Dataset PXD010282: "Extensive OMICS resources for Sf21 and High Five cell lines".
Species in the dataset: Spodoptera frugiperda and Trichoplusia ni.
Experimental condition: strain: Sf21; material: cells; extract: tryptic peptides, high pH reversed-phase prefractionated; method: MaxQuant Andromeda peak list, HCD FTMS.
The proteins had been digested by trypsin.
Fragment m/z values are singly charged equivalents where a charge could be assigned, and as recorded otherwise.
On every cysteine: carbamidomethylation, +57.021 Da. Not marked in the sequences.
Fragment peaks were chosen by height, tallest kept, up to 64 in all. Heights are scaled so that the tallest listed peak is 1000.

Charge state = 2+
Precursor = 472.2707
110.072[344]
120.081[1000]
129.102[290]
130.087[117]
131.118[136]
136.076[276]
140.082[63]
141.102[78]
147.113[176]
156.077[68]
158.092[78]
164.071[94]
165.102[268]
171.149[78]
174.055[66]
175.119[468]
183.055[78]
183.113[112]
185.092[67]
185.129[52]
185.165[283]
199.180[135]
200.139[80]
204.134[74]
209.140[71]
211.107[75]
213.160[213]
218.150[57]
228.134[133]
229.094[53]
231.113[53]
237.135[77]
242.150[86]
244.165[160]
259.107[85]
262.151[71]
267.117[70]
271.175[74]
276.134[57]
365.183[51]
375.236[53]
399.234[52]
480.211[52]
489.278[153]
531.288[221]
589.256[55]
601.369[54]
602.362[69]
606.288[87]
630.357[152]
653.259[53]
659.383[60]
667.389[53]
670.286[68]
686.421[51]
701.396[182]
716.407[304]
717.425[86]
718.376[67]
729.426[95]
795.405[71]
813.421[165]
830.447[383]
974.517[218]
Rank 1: INGGLNLSR
P(correct): 99%
Chemical formula: C39H70N14O13; Neutral mass: 942.527 Da
Annotated peaks:
175.119,y1
830.447,y8
716.407,y7
813.421,y8-NH3
489.278,y4
228.134,b2
200.139,a2
158.092,y1-NH3
211.107,b2-NH3
262.151,y2
602.362,y5
659.383,y6
229.094,int NGG
375.236,y3